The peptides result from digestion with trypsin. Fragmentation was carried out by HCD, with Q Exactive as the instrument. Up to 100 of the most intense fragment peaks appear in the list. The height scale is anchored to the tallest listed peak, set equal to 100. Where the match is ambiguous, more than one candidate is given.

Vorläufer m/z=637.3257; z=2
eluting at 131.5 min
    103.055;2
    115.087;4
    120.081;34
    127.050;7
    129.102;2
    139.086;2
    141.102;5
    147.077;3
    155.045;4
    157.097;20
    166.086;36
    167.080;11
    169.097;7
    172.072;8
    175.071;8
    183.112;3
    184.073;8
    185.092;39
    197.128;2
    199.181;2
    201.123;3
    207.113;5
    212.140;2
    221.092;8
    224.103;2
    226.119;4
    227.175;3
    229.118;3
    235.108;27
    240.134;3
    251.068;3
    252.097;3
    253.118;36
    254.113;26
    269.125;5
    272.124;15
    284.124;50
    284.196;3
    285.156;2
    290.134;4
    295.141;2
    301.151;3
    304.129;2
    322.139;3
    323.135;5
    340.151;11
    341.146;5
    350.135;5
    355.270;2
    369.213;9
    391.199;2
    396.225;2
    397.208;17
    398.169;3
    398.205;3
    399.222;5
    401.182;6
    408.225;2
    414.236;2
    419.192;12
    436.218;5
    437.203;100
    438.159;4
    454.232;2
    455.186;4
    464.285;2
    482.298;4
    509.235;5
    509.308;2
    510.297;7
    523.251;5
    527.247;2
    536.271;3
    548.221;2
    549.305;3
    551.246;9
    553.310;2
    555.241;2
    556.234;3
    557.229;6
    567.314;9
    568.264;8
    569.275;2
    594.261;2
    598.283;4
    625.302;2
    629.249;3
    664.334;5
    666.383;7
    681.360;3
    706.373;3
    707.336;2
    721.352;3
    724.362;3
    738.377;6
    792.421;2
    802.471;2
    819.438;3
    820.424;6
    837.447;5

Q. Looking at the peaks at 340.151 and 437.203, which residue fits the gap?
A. Taking the difference yields 97.052, in agreement with proline (P), residue mass 97.053.

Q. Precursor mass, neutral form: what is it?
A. The calculation (m/z − 1.00728) × 2 returns 1272.637 Da.

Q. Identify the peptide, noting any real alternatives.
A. GNPADLLGVPSSF
Confidence: near certain

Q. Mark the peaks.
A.
  120.081 Imm-F
  129.102 internal-GV-CO
  141.102 internal-PA-CO
  147.077 internal-SS-CO
  155.045 b2-NH3
  157.097 internal-GV
  166.086 y1
  167.080 internal-PS-H2O
  169.097 internal-PA
  172.072 b2
  175.071 internal-SS
  185.092 internal-PS
  197.128 internal-VP
  199.181 internal-LL-CO
  201.123 internal-DL-CO
  227.175 internal-LL
  229.118 internal-DL
  235.108 y2-H2O
  252.097 b3-NH3
  253.118 y2
  254.113 internal-PSS-H2O
  269.125 b3
  272.124 internal-PSS
  284.124 internal-PAD
  284.196 internal-LLG
  322.139 y3-H2O
  323.135 b4-NH3
  340.151 y3
  397.208 internal-PADL
  398.169 internal-NPAD
  399.222 internal-DLLG
  419.192 y4-H2O
  437.203 y4
  438.159 b5-NH3
  455.186 b5
  536.271 y5
  551.246 b6-NH3
  567.314 internal-PADLLG
  664.334 b7-NH3
  681.360 b7
  706.373 y7
  721.352 b8-NH3
  738.377 b8
  819.438 b9-H2O
  820.424 b9-NH3
  837.447 b9